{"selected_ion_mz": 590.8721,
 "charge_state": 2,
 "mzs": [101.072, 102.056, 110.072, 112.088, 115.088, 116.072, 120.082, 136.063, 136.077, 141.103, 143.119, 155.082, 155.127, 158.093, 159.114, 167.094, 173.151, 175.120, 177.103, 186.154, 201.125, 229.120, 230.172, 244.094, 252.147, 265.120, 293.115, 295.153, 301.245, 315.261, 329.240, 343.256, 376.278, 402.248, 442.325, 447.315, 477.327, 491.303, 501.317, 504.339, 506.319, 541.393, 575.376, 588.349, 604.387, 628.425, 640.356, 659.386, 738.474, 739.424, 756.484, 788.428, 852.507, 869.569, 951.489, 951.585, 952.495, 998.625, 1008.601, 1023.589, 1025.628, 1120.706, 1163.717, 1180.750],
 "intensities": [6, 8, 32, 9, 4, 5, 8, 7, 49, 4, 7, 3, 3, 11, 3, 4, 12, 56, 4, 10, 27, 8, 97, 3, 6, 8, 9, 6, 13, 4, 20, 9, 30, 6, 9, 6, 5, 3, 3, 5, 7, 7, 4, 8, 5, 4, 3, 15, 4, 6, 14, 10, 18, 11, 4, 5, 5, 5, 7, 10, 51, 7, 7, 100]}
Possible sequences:
1. (+229.16)-VIVSQLHR 99%
Mods: a TMT 6/10/11-plex tag on the N-terminus
Chemical formula: C50[13C]4H94N15[15N]O13
Calculated mass: 1179.7291 Da
Bond coverage: 7 of 7
Organism: Cupriavidus necator
Observed mass: 1179.730 Da
Order taken from the database: none
Peak assignments: 175.120 (y1 +R), 640.356 (y5), 739.424 (y6 +V), 852.507 (y7 +I), 329.240 (b1 +(+229.16)-V), 442.325 (b2 +I), 541.393 (b3 +V), 628.425 (b4 +S), 756.484 (b5 +Q), 869.569 (b6 +L), 158.093 (y1-NH3), 295.153 (y2-NH3), 738.474 (b5-H2O), 301.245 (a1), 101.072 (Q immonium), 110.072 (H immonium), 112.088 (R-NH3 immonium), 230.172 (tag ion)

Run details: Species sampled: Cupriavidus necator H16. Recorded for this sample: strain: H16; material: cells. Digestion protease: trypsin. What were the spectra measured on? Q Exactive. Fragment m/z values are singly charged equivalents where a charge could be assigned, and as recorded otherwise.